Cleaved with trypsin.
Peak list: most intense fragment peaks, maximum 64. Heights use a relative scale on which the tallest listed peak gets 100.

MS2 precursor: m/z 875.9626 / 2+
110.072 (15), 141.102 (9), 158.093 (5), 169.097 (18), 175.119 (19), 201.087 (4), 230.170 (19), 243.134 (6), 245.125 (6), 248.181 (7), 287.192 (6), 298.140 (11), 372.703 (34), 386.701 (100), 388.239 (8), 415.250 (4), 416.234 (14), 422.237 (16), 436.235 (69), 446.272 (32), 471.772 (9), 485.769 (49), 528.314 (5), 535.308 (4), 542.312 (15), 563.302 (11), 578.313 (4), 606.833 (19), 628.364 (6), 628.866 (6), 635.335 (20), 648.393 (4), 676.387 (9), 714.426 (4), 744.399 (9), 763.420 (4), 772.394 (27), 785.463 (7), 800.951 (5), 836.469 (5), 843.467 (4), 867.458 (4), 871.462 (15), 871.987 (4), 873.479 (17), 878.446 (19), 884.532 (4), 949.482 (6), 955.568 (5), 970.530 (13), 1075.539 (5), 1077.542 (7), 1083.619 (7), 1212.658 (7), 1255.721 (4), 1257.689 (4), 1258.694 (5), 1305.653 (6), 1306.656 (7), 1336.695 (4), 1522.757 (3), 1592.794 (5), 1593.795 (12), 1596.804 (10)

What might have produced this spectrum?
[TMT6plex]-GEFLSDAQLDALSR
Match probability: 99%

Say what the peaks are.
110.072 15 ?
141.102 9 ?
158.093 5 y1-NH3+
169.097 18 ?
175.119 19 y1+
201.087 4 ?
230.170 19 cleaved tag
243.134 6 ?
245.125 6 y2-NH3+
248.181 7 ?
287.192 6 b1+
298.140 11 ?
372.703 34 ?
386.701 100 ?
388.239 8 a2+
415.250 4 ?
416.234 14 b2+
422.237 16 ?
436.235 69 ?
446.272 32 y4+
471.772 9 ?
485.769 49 ?
528.314 5 ?
535.308 4 a3+
542.312 15 ?
563.302 11 b3+
578.313 4 ?
606.833 19 ?
628.364 6 ?
628.866 6 ?
635.335 20 ?
648.393 4 a4+
676.387 9 b4+
714.426 4 ?
744.399 9 ?
763.420 4 b5+
772.394 27 ?
785.463 7 ?
800.951 5 ?
836.469 5 ?
843.467 4 ?
867.458 4 ?
871.462 15 ?
871.987 4 ?
873.479 17 y8+
878.446 19 b6+
884.532 4 ?
949.482 6 b7+
955.568 5 ?
970.530 13 ?
1075.539 5 y10+
1077.542 7 b8+
1083.619 7 ?
1212.658 7 ?
1255.721 4 ?
1257.689 4 ?
1258.694 5 ?
1305.653 6 b10+
1306.656 7 b10+ isotope
1336.695 4 ?
1522.757 3 ?
1592.794 5 ?
1593.795 12 ?
1596.804 10 ?
Likely also present: [TMT6plex]-LAREEGLLSGISSGAAVAAAVQVAR (3+), giving y7+ 714.43, y8+ 785.46, y9+ 884.53, y10+ 955.57, b10+ 1255.72, y14+ 1257.69